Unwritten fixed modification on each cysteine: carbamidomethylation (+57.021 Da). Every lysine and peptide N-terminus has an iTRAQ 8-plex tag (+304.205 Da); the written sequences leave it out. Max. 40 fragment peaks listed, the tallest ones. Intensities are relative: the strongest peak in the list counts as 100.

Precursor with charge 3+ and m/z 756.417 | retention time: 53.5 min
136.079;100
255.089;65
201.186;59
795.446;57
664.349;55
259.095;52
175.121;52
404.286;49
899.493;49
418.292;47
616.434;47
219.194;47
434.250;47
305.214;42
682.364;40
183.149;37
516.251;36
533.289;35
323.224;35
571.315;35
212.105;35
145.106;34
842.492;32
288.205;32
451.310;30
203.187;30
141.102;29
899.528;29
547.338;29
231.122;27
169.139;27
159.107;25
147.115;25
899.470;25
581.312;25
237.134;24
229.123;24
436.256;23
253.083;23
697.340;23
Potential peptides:
1. EFTIPIYTVGPVLPNFR (confidence 90%)
Calculated mass: 2266.2668 Da; Share of listed intensity explained: 28%; Cleavages seen: 8 of 16; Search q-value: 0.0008; Protein: UDP-glycosyltransferase (Ahy_A07g032511, A0A445C723); Species: Arachis hypogaea; Observed mass: 2266.229 Da; Order not shown by the fragments: P5-V9, P11-L13, P14-F16
Explained peaks:
136.079;100 unassigned
255.089;65 unassigned
201.186;59 unassigned
795.446;57 b4
664.349;55 b3-18
259.095;52 unassigned
175.121;52 y1
404.286;49 unassigned
899.493;49 y8
418.292;47 unassigned
616.434;47 unassigned
219.194;47 unassigned
434.250;47 b1
305.214;42 unassigned
682.364;40 b3
183.149;37 unassigned
516.251;36 y4-17
533.289;35 y4
323.224;35 unassigned
571.315;35 unassigned
212.105;35 unassigned
145.106;34 unassigned
842.492;32 y7
288.205;32 unassigned
451.310;30 unassigned
203.187;30 unassigned
141.102;29 unassigned
899.528;29 unassigned
547.338;29 unassigned
231.122;27 unassigned
169.139;27 unassigned
159.107;25 unassigned
147.115;25 unassigned
899.470;25 unassigned
581.312;25 b2
237.134;24 unassigned
229.123;24 unassigned
436.256;23 unassigned
253.083;23 unassigned
697.340;23 unassigned

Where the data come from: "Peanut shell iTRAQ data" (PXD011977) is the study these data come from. Sample: Arachis hypogaea. Conditions of this sample: run type: fraction series; material: shell; extract: high-pH reversed-phase peptide fraction; itraq channels: mixed treatment conditions. Protease for the digest: trypsin. Spectrometer: TripleTOF 5600.